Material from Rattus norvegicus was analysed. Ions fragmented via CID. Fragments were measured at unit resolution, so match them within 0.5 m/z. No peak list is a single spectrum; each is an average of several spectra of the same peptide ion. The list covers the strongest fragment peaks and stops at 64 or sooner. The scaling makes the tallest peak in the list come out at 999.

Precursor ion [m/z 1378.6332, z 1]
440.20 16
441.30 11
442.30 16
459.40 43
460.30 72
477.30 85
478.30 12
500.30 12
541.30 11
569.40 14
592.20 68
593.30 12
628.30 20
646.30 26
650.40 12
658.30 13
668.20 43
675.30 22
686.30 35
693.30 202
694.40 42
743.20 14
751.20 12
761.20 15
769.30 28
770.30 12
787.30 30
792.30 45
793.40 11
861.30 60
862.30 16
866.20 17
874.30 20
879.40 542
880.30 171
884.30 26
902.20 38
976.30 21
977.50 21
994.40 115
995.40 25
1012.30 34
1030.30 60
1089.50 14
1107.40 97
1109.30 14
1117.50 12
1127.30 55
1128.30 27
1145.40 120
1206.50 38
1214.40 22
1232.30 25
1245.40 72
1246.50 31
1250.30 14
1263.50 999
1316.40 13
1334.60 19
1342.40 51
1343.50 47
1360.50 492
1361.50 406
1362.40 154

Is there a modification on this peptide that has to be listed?
Nope.

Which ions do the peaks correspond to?
y4 at 477.30 | y6 +TD at 693.30 | y7 +V at 792.30 | y8 +S at 879.40 | y9 +D at 994.40 | y10 +L at 1107.40 | y11 +V at 1206.50 | y12 +G at 1263.50 | b7 at 686.30 | b11 at 1145.40 | b8-H2O at 769.30 | b9-H2O at 884.30 | b12-H2O at 1214.40 | p-H2O at 1360.50 | y4+i at 478.30 | y6+i at 694.40 | y7+i at 793.40 | y8+i at 880.30 | y9+i at 995.40

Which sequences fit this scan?
DGVLDSVTDQDSK, 99%

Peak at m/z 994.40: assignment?
m/z 994.40, ion y9, the last 9 residues (DSVTDQDSK), charge 1+.

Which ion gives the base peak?
For m/z 1263.50, the assignment is y12: the last 12 residues (GVLDSVTDQDSK), charge 1+.

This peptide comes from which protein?
Ig kappa chain C region, A allele (P01836), residues 49 to 61 (not unique: other genes encoding it, 1).